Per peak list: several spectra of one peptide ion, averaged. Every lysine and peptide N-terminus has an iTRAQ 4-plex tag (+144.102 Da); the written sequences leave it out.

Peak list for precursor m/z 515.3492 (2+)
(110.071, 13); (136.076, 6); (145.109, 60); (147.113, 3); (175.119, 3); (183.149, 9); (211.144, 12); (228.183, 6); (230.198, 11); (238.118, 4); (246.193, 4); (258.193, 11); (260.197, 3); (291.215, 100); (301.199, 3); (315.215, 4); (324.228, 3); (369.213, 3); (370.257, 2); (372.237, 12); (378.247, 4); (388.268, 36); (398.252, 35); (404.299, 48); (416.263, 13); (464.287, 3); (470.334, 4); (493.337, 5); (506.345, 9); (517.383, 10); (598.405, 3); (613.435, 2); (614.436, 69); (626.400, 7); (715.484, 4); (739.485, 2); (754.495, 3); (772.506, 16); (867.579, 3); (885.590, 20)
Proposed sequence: LGTPLLK - 0.99
Mods: only the fixed ones
Intensity explained: 83%
Backbone bonds with an ion: 6 of 6
Order taken from the database: none
Identified fragments: [(145.109, "whole tag"), (183.149, "internal PL-CO"), (211.144, "internal PL"), (230.198, "a1"), (258.193, "b1"), (291.215, "y1"), (315.215, "b2"), (324.228, "internal PLL"), (369.213, "internal GTPL"), (378.247, "y6-NH3 2+"), (388.268, "a3"), (398.252, "b3-H2O"), (404.299, "y2"), (416.263, "b3"), (506.345, "prec-H2O 2+"), (517.383, "y3"), (598.405, "a5"), (614.436, "y4"), (626.400, "b5"), (715.484, "y5"), (739.485, "b6"), (754.495, "y6-H2O"), (772.506, "y6")]

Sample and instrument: Species: Plasmodium falciparum. MS2 fragmentation method: HCD.